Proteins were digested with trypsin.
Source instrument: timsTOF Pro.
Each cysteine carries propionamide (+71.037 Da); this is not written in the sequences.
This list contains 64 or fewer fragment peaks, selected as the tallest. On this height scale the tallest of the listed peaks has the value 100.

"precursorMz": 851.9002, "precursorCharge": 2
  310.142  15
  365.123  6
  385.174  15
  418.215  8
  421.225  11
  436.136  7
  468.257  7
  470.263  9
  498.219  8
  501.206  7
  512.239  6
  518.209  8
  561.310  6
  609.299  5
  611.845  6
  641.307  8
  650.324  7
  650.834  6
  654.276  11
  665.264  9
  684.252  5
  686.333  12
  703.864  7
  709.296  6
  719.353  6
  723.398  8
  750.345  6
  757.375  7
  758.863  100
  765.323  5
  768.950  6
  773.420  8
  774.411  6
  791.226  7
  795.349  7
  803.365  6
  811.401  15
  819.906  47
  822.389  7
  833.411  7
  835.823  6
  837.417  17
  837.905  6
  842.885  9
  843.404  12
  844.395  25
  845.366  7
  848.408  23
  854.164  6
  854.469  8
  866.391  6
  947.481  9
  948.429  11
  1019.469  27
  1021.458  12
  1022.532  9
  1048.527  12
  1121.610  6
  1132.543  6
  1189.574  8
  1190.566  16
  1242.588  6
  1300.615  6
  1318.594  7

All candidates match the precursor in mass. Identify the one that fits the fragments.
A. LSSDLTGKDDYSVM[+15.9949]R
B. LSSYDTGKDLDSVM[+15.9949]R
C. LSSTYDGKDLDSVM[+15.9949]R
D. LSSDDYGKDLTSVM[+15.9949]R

Final answer: D, LSSDDYGKDLTSVM[+15.9949]R.

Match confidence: 99%
Fragment matches:
421.225 y3
609.299 y5
837.417 y7
1022.532 y9
1300.615 y11
795.349 y14²⁺
518.209 b5
866.391 b8
773.420 y7-CH4SO
947.481 y8-H2O
385.174 b4-H2O
819.906 precursor-CH4SO²⁺
842.885 precursor-H2O²⁺
843.404 precursor-NH3²⁺